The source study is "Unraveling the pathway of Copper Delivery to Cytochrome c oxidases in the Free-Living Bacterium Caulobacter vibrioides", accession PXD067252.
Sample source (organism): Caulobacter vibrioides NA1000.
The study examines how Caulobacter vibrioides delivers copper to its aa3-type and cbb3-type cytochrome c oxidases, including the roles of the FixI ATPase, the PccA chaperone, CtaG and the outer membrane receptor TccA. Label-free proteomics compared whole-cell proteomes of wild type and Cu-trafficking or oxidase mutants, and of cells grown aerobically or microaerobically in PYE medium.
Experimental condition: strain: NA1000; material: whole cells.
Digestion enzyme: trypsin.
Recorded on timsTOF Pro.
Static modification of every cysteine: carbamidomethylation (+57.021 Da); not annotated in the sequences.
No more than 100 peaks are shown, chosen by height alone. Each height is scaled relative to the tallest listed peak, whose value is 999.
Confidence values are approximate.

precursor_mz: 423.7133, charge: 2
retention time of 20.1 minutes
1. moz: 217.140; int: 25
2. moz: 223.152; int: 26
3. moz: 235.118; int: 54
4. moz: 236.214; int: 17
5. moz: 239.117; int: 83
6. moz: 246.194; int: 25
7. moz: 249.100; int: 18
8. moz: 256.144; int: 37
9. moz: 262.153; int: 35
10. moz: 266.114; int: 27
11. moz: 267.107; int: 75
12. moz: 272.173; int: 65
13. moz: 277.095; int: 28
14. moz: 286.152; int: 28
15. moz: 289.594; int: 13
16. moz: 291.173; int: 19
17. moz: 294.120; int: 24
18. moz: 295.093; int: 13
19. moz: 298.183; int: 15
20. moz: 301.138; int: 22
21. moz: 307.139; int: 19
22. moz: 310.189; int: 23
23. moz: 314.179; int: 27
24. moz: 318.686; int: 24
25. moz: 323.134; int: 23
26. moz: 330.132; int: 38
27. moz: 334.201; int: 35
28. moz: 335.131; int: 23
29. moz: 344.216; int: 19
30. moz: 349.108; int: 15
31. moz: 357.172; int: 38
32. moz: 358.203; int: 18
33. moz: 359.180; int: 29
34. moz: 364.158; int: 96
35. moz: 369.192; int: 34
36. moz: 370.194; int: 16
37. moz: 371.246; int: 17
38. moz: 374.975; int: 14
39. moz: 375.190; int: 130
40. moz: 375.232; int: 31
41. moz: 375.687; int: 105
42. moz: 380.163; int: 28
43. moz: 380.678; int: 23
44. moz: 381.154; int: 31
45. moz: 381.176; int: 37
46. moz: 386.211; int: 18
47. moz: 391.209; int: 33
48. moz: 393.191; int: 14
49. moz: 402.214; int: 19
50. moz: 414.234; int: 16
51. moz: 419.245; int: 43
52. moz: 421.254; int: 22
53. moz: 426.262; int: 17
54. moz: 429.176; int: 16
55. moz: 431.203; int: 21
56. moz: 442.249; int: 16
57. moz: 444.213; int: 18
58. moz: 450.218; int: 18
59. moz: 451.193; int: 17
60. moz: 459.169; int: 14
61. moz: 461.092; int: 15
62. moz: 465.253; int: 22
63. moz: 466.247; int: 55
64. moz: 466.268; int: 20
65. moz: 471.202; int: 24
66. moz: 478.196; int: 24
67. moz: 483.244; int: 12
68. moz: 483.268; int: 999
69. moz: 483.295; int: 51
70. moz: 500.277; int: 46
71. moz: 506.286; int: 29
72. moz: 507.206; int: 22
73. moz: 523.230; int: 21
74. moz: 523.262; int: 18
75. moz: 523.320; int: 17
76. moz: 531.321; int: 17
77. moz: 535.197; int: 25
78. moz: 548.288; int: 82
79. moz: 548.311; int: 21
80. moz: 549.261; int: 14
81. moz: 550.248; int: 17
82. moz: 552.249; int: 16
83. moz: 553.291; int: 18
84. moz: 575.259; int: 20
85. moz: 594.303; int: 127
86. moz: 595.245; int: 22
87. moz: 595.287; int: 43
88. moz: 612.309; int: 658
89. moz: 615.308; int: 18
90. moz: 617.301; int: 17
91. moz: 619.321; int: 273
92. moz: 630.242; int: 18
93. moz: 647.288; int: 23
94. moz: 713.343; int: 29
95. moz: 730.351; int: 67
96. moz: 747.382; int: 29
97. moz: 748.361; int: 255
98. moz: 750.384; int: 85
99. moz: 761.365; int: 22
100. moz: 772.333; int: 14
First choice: PHEPNPR (prob. 0.98)
Modifications: none
Monoisotopic mass: 845.4144 Da
Mass error: -2.8 ppm
Bond coverage: 5 of 6
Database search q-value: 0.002
Source protein: GDP-mannose 4,6-dehydratase (gmd, A0A0H3C5Y5)
Residues: 56-62
Species: Caulobacter vibrioides
Measured neutral mass: 845.412 Da
Peptide ends: one end was not made by the enzyme
Fragment matches:
ion	m/z
y4	483.27
y5	612.31
y6 2+	375.19
y5-H2O	594.30
b3	364.16
internal-HE	267.11
y2	272.17
y4-NH3	466.25
b2	235.12
y5-NH3	595.29
y3-NH3	369.19
y4-H2O	465.25
b5	575.26
internal-HE-H2O	249.10
y3	386.21
y3-NH3 M+1	370.19